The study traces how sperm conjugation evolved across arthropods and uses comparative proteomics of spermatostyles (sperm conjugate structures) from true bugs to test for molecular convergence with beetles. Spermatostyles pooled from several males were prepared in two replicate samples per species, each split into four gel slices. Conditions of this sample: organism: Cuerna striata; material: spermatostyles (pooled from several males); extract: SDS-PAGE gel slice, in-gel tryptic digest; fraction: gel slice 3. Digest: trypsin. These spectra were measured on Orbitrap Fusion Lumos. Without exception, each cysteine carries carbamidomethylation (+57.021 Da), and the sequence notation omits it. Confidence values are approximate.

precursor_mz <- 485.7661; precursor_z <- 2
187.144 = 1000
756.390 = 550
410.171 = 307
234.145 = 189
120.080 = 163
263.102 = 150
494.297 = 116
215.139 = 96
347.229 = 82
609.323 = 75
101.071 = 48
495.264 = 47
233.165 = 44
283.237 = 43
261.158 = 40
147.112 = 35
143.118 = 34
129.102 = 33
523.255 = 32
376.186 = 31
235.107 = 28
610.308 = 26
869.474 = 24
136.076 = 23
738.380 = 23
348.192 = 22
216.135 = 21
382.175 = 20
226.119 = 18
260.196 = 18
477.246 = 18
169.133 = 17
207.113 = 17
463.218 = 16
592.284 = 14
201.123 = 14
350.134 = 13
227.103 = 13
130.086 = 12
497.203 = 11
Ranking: {"TIFDFLSK": "99%"}
Modified residues: none
Monoisotopic mass: 969.5171 Da
Precursor mass error: +0.5 ppm
Backbone bonds with an ion: 7 of 7
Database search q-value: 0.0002
Residues the ladder does not order: none
Fragment annotation: a2 (187.144), y6 (756.390), internal FDF (410.171), y2 (234.145), F immonium (120.080), internal FD (263.102), y4 (494.297), b2 (215.139), y3 (347.229), y5 (609.323), internal IF-CO (233.165), internal IF (261.158), y1 (147.112), y1-H2O (129.102), internal IFDF (523.255), internal IFD (376.186), internal FD-CO (235.107), y7 (869.474), y6-H2O (738.380), internal FLS (348.192), y2-H2O (216.135), internal DFLS (463.218), internal LS (201.123), y1-NH3 (130.086)